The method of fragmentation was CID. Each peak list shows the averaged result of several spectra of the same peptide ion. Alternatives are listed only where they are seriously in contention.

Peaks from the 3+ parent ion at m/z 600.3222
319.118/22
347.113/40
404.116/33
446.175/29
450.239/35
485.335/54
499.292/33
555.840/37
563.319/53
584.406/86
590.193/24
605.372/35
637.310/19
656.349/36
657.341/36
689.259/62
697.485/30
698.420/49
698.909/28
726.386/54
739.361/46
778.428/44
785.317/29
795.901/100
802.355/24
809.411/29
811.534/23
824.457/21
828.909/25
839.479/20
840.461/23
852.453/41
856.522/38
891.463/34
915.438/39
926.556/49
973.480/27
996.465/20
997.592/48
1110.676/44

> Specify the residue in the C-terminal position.
K, that is, lysine.

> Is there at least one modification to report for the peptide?
Yes: carbamidomethylation on C3.

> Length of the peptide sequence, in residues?
15 residues long.

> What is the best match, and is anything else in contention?
DQC[Carbamidomethyl]WVLADNLVLKPK, very high

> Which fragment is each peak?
{"internal C[Carbamidomethyl]W-CO": 319.12, "internal C[Carbamidomethyl]W": 347.11, "b3": 404.12, "internal C[Carbamidomethyl]WV": 446.18, "y4": 485.34, "y9++": 499.29, "y10++": 555.84, "y5": 584.41, "b4": 590.19, "y11++": 605.37, "b5": 689.26, "y6": 697.49, "y12++": 698.42, "y13++": 778.43, "b6-NH3": 785.32, "b6": 802.36, "y7": 811.53, "y8": 926.56, "y9": 997.59, "y10": 1110.68}

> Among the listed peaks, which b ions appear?
b3, b4, b5 and b6.

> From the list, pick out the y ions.
y4, y5, y6, y7, y8, y9, y10, y11, y12 and y13.

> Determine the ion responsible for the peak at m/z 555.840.
Ion: y10++. m/z: 555.840. Corresponds to the last 10 residues (LADNLVLKPK), charge 2+.